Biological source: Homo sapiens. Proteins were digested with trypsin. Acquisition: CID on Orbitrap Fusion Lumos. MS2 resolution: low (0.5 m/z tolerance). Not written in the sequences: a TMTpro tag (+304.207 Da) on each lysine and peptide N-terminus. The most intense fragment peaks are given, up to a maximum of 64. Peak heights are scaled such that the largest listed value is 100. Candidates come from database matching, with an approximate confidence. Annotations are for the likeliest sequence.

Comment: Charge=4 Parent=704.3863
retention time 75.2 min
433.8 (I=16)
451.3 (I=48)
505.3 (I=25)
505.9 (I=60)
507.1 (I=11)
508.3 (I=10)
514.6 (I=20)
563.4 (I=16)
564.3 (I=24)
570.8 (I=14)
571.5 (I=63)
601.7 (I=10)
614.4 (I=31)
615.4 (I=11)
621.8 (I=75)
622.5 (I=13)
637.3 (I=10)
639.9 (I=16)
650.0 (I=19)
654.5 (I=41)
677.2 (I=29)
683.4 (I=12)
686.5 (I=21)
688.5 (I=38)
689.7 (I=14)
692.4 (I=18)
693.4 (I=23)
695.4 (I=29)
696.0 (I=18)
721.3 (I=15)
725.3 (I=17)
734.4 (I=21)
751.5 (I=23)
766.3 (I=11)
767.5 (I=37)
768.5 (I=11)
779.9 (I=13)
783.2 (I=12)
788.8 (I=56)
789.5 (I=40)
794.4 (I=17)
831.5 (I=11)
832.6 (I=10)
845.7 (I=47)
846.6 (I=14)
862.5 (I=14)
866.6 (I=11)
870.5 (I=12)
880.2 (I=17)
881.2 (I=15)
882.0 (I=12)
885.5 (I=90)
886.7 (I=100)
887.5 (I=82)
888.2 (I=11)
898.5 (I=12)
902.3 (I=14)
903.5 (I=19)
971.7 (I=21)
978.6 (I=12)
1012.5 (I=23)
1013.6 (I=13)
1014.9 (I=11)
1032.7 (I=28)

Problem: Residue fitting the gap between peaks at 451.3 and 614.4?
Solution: Gap 163.1: tyrosine (Y), residue mass 163.1.

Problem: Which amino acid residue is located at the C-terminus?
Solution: Lysine, symbol K.

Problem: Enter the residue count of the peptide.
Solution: Length: 15 residues.

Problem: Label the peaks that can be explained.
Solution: y1 = 451.3, b7++ = 563.4, y2 = 614.4, y2 M+1 = 615.4, b3 = 654.5, y3-NH3 or b13+++ = 734.4, y3 = 751.5, b4 = 767.5, b4 M+1 = 768.5, y7++ or b14+++ = 788.8, y8++ = 845.7, y4 = 866.6, a5 = 870.5, b5 = 898.5, y9++ = 902.3, b6 = 1012.5, b6 M+1 = 1013.6, b12++ = 1032.7

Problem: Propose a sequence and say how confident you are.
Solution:
1) YADLMNILYDKDHYK (confidence 99%)

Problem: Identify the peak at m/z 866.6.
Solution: You are looking at y4 at m/z 866.6, which corresponds to the last 4 residues (DHYK), charge 1+.

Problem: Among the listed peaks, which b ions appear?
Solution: b3, b4, b5, b6, b7 and b12.

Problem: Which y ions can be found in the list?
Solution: y1, y2, y3, y4, y8 and y9.